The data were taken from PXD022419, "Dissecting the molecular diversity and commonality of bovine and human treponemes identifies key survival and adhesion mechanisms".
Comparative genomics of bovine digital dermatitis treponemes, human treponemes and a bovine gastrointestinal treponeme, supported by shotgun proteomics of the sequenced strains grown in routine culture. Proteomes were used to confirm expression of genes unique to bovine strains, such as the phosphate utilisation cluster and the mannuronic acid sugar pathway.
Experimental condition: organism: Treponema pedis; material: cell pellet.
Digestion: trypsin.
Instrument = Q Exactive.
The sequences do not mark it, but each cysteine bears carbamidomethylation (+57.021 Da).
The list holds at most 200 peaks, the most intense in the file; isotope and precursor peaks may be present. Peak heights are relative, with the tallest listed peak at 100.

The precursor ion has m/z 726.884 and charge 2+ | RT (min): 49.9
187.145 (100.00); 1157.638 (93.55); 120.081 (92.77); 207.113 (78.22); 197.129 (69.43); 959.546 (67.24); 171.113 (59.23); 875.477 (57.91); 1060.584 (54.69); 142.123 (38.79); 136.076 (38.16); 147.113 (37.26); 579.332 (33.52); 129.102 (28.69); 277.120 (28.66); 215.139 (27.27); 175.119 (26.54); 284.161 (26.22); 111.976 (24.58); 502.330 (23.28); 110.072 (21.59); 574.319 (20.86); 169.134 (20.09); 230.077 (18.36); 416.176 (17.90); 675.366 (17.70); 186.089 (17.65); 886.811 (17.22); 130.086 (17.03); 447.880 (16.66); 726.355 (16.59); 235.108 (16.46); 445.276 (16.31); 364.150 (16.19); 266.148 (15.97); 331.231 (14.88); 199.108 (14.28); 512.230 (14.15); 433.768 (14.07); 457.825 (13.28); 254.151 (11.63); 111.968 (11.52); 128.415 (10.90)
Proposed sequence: ITSFESLTENAIK (almost certain)
Elemental formula: C64H105N15O23; Calculated monoisotopic mass: 1451.7508 Da; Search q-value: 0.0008; Protein match: Uncharacterized protein (TPE_0320, S6A2M9); Protein positions: 650-662
Peak assignments:
ion	m/z
F immonium	120.081
y1-H2O	129.102
y1-NH3	130.086
y1	147.113
a2	187.145
b2-H2O	197.129
b2	215.139
b3-H2O	284.161
y3	331.231
int(SFE)	364.150
int(TENA)	416.176
y4	445.276
y5	574.319
y6	675.366
y8	875.477